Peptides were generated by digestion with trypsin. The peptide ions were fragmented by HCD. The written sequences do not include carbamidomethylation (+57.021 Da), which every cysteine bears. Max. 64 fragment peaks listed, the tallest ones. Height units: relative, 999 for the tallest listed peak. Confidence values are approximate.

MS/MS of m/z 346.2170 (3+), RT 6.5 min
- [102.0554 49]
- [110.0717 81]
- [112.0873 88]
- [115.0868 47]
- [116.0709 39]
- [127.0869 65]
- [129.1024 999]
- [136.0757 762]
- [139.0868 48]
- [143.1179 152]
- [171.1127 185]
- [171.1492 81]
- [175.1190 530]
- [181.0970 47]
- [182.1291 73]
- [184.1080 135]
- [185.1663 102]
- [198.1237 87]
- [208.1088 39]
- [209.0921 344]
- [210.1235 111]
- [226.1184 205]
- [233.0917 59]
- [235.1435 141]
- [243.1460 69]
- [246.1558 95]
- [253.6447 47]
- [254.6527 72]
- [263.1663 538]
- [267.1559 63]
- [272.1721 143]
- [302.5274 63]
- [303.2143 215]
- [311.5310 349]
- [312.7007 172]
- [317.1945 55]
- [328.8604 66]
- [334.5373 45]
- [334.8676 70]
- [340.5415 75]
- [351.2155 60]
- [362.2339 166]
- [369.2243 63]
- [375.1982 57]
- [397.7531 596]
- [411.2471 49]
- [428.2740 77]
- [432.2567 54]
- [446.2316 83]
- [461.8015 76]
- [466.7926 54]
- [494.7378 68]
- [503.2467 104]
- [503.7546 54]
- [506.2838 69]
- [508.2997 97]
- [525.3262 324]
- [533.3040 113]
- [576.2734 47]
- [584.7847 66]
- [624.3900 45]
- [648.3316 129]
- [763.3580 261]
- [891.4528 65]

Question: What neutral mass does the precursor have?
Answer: 1035.629 Da, the result of (m/z minus 1.00728) times 3.

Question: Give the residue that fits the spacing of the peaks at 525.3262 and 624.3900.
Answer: Measured gap 99.0638 versus residue mass 99.0684: a match to valine (V).

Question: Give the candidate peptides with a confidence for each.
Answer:
1. NKAVVPPRR	confident, 99%

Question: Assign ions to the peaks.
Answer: imm(R-17) 112.0873, y1 175.1190, b4-18^2 198.1237, b2-17 226.1184, b2 243.1460, y4-17^2 254.6527, y4^2 263.1663, y5^2 312.7007, p-17^3 340.5415, internal-PPR 351.2155, y6^2 362.2339, y7^2 397.7531, y3-17 411.2471, y3 428.2740, y8^2 461.8015, y4-17 508.2997, y4 525.3262, y5 624.3900
Probable second peptide in the scan: IVYNKDDTEKR (4+), giving y2 303.2143, y3 432.2567, y4 533.3040, y5 648.3316, y6 763.3580, y7 891.4528